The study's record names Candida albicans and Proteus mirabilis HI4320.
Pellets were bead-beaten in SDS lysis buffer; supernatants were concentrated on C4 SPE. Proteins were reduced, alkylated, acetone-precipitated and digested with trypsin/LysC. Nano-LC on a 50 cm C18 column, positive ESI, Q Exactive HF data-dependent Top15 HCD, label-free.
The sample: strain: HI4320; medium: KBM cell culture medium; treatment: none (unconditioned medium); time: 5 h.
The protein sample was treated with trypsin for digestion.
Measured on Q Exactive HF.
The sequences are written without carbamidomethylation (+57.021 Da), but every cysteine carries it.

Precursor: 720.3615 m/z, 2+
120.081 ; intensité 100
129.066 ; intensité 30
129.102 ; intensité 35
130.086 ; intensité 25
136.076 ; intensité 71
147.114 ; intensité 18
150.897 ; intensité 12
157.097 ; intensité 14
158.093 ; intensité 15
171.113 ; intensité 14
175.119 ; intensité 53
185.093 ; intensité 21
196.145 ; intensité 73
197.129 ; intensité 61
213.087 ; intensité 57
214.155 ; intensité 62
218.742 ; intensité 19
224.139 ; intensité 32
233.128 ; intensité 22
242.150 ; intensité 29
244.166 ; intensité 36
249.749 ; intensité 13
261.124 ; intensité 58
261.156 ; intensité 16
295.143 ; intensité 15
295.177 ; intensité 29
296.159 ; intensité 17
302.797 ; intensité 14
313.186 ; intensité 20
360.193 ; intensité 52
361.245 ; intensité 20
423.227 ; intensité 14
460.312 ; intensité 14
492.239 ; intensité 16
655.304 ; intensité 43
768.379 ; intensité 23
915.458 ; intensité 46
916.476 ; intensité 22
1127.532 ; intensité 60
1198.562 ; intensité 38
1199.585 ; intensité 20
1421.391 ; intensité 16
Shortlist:
1) QIAPDFIYTSER	0.99
Mods: none
Elemental formula: C65H98N16O21
Precursor error: -0.6 ppm
Bond coverage: 7 of 11
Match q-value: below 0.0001
Taxon: Proteus mirabilis
Stretches of unproven order: Q1-I2, P4-D5, T9-E11
What each peak is: {"120.081": "imm. F", "136.076": "imm. Y", "158.093": "y1-NH3+", "175.119": "y1+", "185.093": "int. PD-CO", "213.087": "int. PD", "214.155": "a2+", "224.139": "b2-H2O+", "242.150": "b2+", "261.156": "int. FI", "295.177": "b3-H2O+", "296.159": "b3-NH3+", "313.186": "b3+", "492.239": "y4+", "655.304": "y5+", "768.379": "y6+", "915.458": "y7+", "1127.532": "y9+", "1198.562": "y10+"}